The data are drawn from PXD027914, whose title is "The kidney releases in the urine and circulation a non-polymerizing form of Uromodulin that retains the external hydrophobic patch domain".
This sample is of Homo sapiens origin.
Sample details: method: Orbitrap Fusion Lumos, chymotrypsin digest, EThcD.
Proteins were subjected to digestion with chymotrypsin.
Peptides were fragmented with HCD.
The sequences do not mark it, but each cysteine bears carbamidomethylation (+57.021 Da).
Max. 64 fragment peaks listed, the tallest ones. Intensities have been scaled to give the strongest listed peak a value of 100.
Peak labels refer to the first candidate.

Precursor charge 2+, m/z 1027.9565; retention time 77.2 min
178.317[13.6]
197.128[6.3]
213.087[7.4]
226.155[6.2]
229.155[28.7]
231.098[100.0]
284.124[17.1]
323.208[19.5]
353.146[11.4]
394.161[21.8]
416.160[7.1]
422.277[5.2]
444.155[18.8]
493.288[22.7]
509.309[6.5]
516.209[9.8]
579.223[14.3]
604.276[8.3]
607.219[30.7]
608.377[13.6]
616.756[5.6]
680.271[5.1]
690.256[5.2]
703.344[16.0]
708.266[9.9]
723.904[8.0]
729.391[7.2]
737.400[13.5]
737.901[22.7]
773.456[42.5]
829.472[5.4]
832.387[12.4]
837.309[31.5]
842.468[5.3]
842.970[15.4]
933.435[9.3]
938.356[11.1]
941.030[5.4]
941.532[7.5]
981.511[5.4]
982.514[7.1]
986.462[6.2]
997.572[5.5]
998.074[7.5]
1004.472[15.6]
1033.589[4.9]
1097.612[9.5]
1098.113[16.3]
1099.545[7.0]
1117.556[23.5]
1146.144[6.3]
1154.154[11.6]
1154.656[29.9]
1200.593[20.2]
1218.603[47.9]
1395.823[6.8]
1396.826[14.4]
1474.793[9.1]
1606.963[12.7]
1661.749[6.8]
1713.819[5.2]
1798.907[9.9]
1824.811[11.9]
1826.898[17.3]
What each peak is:
y_2 231.098
y_3 394.161
y_7 837.309
y_8 938.356
b_6 604.276
b_7 703.344
b_8 832.387
b_9 933.435
b_10 1004.472
b_11 1117.556
b_12 1218.603
b_16 1661.749
b_17 1824.811
y_2-H2O 213.087
y_5-H2O 607.219
b_10-H2O 986.462
b_11-H2O 1099.545
b_12-H2O 1200.593
int(PDA) 284.124
int(PDAC) 444.155
Possible identities:
  GGETKMVETALTPDACYPD (0.99)
Mods: only the fixed ones | Elemental formula: C86H135N21O33S2 | Explained intensity: 46% | Bond coverage: 9 of 18 | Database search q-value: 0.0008 | Protein match: Immunoglobulin J chain (JCHAIN, P01591) | Organism: Homo sapiens | Observed mass: 2053.898 Da